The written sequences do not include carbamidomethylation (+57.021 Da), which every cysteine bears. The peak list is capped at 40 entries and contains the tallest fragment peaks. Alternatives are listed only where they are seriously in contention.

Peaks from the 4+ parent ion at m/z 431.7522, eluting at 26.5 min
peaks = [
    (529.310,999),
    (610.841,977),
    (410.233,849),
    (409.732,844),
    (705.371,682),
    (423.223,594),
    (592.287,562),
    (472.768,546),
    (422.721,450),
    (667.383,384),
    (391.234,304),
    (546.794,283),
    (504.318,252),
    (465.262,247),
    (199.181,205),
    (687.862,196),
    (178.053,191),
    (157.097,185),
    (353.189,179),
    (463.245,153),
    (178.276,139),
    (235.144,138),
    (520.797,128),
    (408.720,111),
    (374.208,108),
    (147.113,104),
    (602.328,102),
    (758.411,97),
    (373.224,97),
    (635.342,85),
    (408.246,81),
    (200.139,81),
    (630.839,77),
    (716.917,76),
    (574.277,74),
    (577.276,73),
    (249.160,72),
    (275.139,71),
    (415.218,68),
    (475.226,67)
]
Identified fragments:
147.113  y1 +K
408.246  y6++
472.768  y7++ +E
529.310  y8++ +I
610.841  y9++ +Y
716.917  y11++ +VI
391.234  b3 +KYV
504.318  b4 +I
667.383  b5 +Y
520.797  y8-NH3++
602.328  y9-NH3++
275.139  b2-NH3
373.224  b3-H2O
374.208  b3-NH3
What it could be:
- KYVIYIERVQREK [very strong, 99%]
PTMs: none | Elemental formula: C79H130N22O21 | Precursor mass error: +0.9 ppm | Matched intensity: 39% | Bond coverage: 7 of 12 | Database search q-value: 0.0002 | Neutral mass: 1722.980 Da

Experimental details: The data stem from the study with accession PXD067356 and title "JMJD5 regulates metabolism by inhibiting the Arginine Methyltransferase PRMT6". Species listed for the study: Homo sapiens and Mus musculus. Experimental condition: genotype: JMJD5 catalytically dead mutant. The protease here was trypsin. Instrument: Orbitrap Fusion Lumos; fragmentation: HCD.